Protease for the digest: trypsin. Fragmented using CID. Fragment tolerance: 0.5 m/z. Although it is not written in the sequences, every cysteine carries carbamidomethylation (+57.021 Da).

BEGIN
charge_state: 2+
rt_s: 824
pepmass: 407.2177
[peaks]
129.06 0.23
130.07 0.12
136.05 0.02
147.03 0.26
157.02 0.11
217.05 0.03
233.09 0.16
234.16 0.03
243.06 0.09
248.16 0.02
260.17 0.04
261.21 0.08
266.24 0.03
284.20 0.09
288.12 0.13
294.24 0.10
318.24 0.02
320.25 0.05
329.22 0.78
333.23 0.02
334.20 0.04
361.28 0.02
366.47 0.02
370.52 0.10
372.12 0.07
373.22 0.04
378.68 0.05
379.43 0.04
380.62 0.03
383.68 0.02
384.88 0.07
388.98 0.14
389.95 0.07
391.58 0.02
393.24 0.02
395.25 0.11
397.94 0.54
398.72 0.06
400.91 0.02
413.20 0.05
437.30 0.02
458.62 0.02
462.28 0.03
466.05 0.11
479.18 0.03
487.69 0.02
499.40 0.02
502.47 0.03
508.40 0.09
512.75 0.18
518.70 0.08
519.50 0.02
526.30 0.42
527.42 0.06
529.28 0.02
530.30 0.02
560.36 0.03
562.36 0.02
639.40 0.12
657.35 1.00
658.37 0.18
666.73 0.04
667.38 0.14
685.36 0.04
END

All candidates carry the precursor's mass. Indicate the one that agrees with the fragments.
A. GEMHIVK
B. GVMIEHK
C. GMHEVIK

The answer is GVMIEHK, option B.

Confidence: 0.99
Fragment annotation: [(129.06, "a2 or y1-18"), (147.03, "y1"), (157.02, "b2"), (260.17, "a3"), (266.24, "y2-18"), (284.20, "y2"), (288.12, "b3"), (329.22, "y5^2"), (395.25, "y3-18"), (397.94, "parent-18^2"), (413.20, "y3"), (526.30, "y4"), (527.42, "y4+i"), (530.30, "b5"), (639.40, "y5-18 or a6"), (657.35, "y5"), (658.37, "y5+i"), (667.38, "b6")]